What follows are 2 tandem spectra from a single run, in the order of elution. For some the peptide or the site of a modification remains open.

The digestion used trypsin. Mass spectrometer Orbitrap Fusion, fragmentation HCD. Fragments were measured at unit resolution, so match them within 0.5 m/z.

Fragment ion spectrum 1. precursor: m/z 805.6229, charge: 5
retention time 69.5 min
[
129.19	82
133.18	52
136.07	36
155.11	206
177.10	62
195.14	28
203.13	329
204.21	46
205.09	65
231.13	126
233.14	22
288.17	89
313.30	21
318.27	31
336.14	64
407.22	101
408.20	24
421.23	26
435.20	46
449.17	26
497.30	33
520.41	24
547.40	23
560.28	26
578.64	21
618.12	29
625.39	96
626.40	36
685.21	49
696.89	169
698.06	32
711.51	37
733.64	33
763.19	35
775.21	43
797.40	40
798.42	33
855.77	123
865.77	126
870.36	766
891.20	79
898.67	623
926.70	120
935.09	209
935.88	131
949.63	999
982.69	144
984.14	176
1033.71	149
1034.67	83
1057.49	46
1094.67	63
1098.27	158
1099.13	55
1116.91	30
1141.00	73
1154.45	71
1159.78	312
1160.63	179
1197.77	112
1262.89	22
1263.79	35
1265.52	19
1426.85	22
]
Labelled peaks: 129.19 is y1-H2O+ | 203.13 is a2+ | 231.13 is b2+ | 288.17 is b3+ | 313.30 is y5++ | 407.22 is a4+ | 435.20 is b4+ | 497.30 is y4+ | 625.39 is y5+ | 626.40 is y5+ iso1 | 711.51 is y12++ | 763.19 is b8+ | 775.21 is y20+++ | 797.40 is y7+ | 891.20 is y15++ | 926.70 is y16++ | 984.14 is y17++ | 1033.71 is y18++ | 1098.27 is y19++ | 1159.78 is y32+++ | 1197.77 is y33+++ | 1265.52 is y11+
Putative IDs:
  VMGFIGGTSDRPAPISDKEVDAIMN[+0.9840]RLQQVGDKPRPK (leaning)
  VMGFIGGTSDRPAPISDKEVDAIMNRLQQ[+0.9840]VGDKPRPK (doubtful)
  VMGFIGGTSDRPAPISDKEVDAIMNRLQ[+0.9840]QVGDKPRPK (doubtful)
  VMGFIGGTSDRPAPISDKEVDAIMNR[+0.9840]LQQVGDKPRPK (doubtful)

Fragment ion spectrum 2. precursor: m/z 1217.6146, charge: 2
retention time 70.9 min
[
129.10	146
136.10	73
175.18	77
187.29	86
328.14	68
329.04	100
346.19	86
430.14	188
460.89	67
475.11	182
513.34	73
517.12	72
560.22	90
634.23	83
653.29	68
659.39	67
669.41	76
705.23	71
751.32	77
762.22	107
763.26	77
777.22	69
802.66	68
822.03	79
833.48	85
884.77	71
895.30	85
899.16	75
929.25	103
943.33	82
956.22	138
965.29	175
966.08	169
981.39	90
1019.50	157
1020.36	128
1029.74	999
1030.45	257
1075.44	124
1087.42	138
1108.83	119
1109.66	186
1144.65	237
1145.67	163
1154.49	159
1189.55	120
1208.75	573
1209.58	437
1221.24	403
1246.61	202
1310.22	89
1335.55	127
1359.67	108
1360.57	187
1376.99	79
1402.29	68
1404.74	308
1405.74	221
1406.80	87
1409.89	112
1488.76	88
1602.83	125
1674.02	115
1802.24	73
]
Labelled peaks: 129.10 is y1-H2O+ | 328.14 is y3-H2O+ | 329.04 is y3-NH3+ | 346.19 is y3+ | 475.11 is y4+ | 634.23 is b6+ | 751.32 is y6+ | 762.22 is b7+ | 833.48 is b8+ | 929.25 is b9-NH3+ | 965.29 is y16++ | 1029.74 is y17++ | 1075.44 is b10+ | 1087.42 is y18++ | 1208.75 is precursor-H2O++ | 1246.61 is y10+ | 1359.67 is y11+ | 1488.76 is y12+
Putative IDs:
  FGGN[+0.9840]EKQALELPRELFEEQAK (leaning)
  FGGNEKQ[+0.9840]ALELPRELFEEQAK (doubtful)